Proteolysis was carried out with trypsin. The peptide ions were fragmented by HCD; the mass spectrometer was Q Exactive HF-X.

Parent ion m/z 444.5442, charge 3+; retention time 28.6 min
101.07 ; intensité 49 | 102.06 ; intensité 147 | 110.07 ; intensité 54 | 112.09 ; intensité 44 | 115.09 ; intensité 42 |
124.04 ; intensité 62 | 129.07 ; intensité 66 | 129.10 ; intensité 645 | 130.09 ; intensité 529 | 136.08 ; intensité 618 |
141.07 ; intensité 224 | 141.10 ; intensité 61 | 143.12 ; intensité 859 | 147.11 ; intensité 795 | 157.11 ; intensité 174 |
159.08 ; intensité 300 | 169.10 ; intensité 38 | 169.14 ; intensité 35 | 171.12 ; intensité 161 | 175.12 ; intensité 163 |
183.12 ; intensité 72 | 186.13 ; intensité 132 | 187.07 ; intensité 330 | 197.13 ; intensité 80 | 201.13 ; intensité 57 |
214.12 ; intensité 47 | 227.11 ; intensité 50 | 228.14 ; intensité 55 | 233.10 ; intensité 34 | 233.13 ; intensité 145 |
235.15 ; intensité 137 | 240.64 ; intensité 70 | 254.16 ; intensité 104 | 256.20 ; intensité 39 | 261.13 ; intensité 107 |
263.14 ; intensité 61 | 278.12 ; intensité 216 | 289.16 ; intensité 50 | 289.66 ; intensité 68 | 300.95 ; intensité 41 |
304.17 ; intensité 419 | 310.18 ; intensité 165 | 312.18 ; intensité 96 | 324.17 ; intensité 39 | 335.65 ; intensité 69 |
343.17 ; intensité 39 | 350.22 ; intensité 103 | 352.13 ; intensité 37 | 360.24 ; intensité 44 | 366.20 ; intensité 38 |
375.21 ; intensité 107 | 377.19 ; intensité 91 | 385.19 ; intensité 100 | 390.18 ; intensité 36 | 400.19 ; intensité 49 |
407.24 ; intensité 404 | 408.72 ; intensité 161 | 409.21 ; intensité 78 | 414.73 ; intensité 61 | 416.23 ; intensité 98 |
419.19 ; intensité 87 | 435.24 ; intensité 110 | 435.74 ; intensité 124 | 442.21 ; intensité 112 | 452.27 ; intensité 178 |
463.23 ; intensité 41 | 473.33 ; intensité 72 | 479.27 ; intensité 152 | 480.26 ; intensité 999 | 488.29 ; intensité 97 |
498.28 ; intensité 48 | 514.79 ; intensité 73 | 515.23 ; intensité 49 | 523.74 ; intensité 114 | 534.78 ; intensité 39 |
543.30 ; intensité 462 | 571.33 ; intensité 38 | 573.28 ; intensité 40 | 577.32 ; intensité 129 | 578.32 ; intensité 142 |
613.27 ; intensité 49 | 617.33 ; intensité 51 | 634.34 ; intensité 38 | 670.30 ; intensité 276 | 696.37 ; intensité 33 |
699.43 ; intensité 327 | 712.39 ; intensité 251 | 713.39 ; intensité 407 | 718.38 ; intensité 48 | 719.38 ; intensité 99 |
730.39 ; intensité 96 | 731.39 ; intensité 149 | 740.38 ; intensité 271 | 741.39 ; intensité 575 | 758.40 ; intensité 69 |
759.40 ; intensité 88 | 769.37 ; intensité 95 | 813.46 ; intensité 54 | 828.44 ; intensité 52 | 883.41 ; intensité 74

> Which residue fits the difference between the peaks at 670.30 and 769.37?
A gap of 99.07 fits valine (V), residue mass 99.07.

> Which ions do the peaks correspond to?
175.12: y1, 304.17: y2, 419.19: y3, 613.27: y5, 670.30: y6, 335.65: y6²⁺, 769.37: y7, 385.19: y7²⁺, 883.41: y8, 442.21: y8²⁺, 523.74: y9²⁺, 573.28: y10²⁺, 187.07: b2, 157.11: y1-H2O, 515.23: y9-NH3²⁺, 159.08: a2, 102.06: imm(E), 110.07: imm(H), 112.09: imm(R-NH3), 136.08: imm(Y)

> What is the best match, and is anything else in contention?
GEVYNVGGHN(deam)ER (high)

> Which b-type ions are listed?
b2.

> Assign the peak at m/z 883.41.
For m/z 883.41, the assignment is y8: the last 8 residues (NVGGHNER), charge 1+.

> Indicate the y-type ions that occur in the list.
y1, y2, y3, y5, y6, y7, y8, y9 and y10.

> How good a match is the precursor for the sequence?
The mass error is +15.4 ppm, as the calculated m/z is 444.5373.